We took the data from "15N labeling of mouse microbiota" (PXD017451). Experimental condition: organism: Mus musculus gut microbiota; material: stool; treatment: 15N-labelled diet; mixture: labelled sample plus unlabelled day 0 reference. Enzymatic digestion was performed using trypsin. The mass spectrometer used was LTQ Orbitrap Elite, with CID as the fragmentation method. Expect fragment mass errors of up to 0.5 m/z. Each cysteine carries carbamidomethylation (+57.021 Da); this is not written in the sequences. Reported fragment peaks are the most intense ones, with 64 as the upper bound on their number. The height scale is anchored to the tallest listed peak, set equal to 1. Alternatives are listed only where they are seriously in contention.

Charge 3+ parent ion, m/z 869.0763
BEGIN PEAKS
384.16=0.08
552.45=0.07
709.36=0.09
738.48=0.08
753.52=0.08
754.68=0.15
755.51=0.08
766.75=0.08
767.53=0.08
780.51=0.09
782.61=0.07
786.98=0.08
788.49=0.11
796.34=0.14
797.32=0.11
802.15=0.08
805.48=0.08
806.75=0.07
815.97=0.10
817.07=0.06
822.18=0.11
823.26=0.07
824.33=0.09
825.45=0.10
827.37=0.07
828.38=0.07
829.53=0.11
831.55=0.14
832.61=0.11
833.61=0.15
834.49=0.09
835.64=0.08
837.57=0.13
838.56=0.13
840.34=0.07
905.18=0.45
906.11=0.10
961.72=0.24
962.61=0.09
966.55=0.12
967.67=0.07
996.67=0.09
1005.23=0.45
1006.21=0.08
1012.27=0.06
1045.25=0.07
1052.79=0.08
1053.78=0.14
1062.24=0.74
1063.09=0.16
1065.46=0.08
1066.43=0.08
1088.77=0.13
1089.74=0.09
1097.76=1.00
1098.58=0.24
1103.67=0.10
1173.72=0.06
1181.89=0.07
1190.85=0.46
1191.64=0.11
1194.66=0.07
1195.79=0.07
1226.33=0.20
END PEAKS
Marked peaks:
m/z 796.34: y7
m/z 966.55: y9 +GL
m/z 1103.67: y10 +H
m/z 552.45: y10^2
m/z 709.36: y13^2 +NAE
m/z 766.75: y14^2 +D
m/z 831.55: y15^2 +E
m/z 961.72: y17^2 +LF
m/z 1005.23: y18^2 +S
m/z 1062.24: y19^2 +N
m/z 1097.76: y20^2 +A
m/z 1190.85: y21^2 +W
m/z 1226.33: y22^2 +A
m/z 384.16: a4
m/z 905.18: y16^2 or b17^2
m/z 967.67: y9+i
Best hit: GPAWANSLFEDNAEHGLGMYLGQK (0.99)
Modified residues: none
Chemical formula: C116H169N31O36S
Monoisotopic mass: 2604.2067 Da
Intensity explained: 49%
Backbone bonds with an ion: 12 of 23
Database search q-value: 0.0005
Stretches of unproven order: G1-P2, L8-F9, N12-E14, G16-L17, G18-K24